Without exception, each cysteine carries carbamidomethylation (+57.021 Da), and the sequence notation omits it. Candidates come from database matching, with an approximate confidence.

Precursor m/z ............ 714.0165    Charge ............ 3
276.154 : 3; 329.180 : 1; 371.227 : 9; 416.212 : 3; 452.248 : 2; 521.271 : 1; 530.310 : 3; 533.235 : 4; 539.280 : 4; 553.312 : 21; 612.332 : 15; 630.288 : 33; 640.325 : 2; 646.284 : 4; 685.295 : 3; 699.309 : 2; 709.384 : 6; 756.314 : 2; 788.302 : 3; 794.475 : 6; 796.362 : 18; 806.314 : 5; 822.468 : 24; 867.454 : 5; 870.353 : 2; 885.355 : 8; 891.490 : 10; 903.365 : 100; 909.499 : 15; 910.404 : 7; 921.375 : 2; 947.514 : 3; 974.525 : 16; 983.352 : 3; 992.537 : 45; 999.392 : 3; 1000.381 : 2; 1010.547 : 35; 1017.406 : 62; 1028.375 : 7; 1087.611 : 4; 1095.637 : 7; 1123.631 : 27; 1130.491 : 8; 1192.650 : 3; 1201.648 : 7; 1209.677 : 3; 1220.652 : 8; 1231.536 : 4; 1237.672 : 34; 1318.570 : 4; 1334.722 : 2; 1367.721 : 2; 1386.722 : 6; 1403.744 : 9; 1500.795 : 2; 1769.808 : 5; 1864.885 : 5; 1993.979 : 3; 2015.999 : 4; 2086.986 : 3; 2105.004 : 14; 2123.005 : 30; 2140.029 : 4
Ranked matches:
1) AGSGIAESQSSGLGGQLSEVSGR(+6.02): weak, 55%
Peak annotations: {"553.312": "y_5", "640.325": "y_6", "1993.979": "y_21-18"}

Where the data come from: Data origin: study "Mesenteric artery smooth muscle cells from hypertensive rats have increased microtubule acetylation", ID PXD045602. This one is from Rattus norvegicus. Sample details: material: mesenteric artery; extract: anti-acetylated tubulin immunoprecipitation, trypsin and Glu-C digest. Proteolytic enzyme: trypsin. Acquired on timsTOF Pro. Where isotope peaks gave a fragment's charge, it was converted to its singly charged m/z.